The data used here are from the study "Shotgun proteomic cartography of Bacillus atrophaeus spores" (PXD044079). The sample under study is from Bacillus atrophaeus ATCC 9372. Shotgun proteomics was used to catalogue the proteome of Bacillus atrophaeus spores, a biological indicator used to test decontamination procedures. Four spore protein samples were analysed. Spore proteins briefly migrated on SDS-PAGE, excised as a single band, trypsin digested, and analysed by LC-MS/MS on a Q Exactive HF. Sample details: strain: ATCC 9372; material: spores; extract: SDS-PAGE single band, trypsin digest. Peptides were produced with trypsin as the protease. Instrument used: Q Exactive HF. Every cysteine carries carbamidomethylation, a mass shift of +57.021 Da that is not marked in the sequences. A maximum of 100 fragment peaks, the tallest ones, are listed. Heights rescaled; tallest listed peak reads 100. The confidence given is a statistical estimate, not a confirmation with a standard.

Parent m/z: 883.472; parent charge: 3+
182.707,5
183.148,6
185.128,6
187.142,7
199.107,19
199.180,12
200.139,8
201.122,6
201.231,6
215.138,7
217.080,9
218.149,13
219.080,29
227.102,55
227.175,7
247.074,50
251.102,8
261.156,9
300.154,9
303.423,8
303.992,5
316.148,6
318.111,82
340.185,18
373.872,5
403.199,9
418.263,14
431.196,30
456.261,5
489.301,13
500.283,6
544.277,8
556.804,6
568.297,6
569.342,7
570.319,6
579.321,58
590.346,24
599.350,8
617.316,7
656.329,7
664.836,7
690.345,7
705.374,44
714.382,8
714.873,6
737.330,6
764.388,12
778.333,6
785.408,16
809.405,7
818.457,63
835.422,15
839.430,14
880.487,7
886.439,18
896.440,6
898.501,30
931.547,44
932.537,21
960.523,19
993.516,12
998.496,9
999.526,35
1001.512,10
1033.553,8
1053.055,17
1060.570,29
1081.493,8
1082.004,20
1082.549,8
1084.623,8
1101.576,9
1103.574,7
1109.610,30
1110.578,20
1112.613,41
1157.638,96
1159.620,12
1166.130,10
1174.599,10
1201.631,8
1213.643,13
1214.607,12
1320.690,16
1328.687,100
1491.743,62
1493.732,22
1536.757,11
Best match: DMAILADRLITDYPEILDTASIAK
Assignment confidence: 0.90
Mods: none
Elemental formula: C117H194N28O39S
Matched intensity: 72%
Organism: Bacillus atrophaeus
Precursor neutral mass: 2647.394 Da
Stretches of unproven order: D1-M2, A6-R8, S21-I22, A23-K24
Assigned peaks:
  1328.687 b(12)+
  1157.638 y(11)+
  318.111 b(3)+
  818.457 y(8)+
  1491.743 b(13)+
  579.321 y(11)++
  227.102 int PE
  247.074 b(2)+
  931.547 y(9)+
  705.374 y(7)+
  1112.613 b(10)+
  999.526 b(9)+
  431.196 b(4)+
  1109.610 y(20)++
  219.080 a(2)+
  1060.570 y(10)+
  590.346 y(6)+
  199.107 int PE-CO
  886.439 b(8)+
  340.185 int PEI
  1053.055 y(19)++
  1320.690 y(12)+
  418.263 y(4)+
  218.149 y(2)+
  489.301 y(5)+
  1213.643 b(11)+
  199.180 int IL-CO
  1536.757 y(14)+
  1166.130 y(21)++
  403.199 a(4)+
  217.080 int TD
  300.154 int LAD
  544.277 b(5)+
  200.139 y(2)-H2O+
  664.836 b(12)++
  656.329 b(12)-NH3++
  215.138 int IT
  187.142 int IT-CO
  227.175 int IL
  185.128 int AI
  570.319 y(11)-H2O++
  201.122 y(2)-NH3+
  556.804 b(10)++
  568.297 int PEILD